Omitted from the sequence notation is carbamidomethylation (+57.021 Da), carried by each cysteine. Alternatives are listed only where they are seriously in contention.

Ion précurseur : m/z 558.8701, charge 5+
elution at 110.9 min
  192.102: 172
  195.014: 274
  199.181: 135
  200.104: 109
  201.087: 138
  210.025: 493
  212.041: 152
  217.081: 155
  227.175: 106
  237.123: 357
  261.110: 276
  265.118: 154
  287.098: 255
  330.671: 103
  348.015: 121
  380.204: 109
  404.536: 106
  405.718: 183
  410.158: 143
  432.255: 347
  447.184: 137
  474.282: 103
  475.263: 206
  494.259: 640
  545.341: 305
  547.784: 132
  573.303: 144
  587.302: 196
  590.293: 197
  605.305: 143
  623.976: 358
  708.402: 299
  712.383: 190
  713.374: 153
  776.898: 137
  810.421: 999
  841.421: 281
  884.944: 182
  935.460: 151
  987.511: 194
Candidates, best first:
1. HRTQHVLDWMNYDGNLPTHNSVR, 0.90
Modifications: none | Calculated mass: 2789.3205 Da | Share of listed intensity explained: 37% | Backbone bonds with an ion: 9 of 22 | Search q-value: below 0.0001 | Protein: Uncharacterized protein (LtaPh_3629800, A0A640KV11) | Location: 279-301 | Taxon: Leishmania tarentolae
Annotated peaks:
y4 475.263
y6 713.374
y7 810.421
y7²⁺ 405.718
y10²⁺ 547.784
y11²⁺ 605.305
b5²⁺ 330.671
b6²⁺ 380.204
b8 987.511
b8²⁺ 494.259
b9²⁺ 587.302
internal DGN 287.098

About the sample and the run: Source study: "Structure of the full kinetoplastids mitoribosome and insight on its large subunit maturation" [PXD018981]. Organisms in this study: Leishmania tarentolae and Trypanosoma cruzi cruzi. Proteins were cut into peptides with trypsin. Instrument: Q Exactive (fragmentation by HCD).